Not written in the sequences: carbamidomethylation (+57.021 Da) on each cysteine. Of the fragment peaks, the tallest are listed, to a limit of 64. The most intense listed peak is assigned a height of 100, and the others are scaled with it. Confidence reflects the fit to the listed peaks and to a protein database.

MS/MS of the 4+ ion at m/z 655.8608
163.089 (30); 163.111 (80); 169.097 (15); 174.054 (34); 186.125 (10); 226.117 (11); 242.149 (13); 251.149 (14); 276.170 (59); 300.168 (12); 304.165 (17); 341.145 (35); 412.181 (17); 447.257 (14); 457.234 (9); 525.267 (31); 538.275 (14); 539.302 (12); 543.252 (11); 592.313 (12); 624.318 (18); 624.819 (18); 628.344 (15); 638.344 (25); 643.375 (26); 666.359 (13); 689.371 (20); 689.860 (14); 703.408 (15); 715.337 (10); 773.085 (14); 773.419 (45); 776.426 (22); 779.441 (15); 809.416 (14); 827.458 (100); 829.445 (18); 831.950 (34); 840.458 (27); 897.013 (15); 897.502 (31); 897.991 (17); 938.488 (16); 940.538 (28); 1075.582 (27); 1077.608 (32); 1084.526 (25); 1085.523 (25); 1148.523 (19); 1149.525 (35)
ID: W[Trp->Kynurenin]LPAGDALLQM[Oxidation]ITIHLPSPVTAQK [0.40]
Peak labels:
163.089: a1
226.117: PAG internal
276.170: a2
304.165: b2
341.145: PAGD internal
412.181: PAGDA internal
447.257: y4
525.267: PAGDAL internal
539.302: y10²⁺
643.375: y6
715.337: b7
773.085: y22³⁺
776.426: y14²⁺
827.458: y8
831.950: b15-H2O²⁺
840.458: y15²⁺
897.013: y16²⁺
897.502: b16²⁺
940.538: y9
1077.608: y10

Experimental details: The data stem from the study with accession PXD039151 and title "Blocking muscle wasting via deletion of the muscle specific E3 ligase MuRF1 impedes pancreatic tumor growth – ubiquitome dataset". The sample was sourced from Mus musculus. The study asks whether the muscle-specific E3 ubiquitin ligase MuRF1 is required for muscle wasting caused by pancreatic cancer. Wild-type and MuRF1 knockout mice received orthotopic KPC pancreatic tumor cells or saline (sham), and tibialis anterior muscles were collected over tumor progression. This dataset covers the ubiquitinome, measured on pooled muscle samples per group. Digestion was done with trypsin. The instrument was Orbitrap Fusion Lumos, and the fragmentation method was HCD.